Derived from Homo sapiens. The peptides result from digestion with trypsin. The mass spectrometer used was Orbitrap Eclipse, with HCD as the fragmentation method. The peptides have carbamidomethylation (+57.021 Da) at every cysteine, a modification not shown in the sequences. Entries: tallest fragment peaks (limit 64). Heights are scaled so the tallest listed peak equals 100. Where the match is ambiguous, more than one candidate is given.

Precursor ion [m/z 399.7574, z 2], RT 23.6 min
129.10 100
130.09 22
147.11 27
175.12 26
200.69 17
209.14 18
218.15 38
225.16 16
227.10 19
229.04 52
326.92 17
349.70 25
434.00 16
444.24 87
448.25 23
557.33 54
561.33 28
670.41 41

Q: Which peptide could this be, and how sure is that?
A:
- KLLPEAK [99%]

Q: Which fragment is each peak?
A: y1-H2O = 129.10, y1-NH3 = 130.09, y1 = 147.11, y2 = 218.15, b2-NH3 = 225.16, internal PE = 227.10, y4 = 444.24, y5 = 557.33, y6 = 670.41

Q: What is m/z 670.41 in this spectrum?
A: That's y6 at m/z 670.41, in other words the last 6 residues (LLPEAK), charge 1+.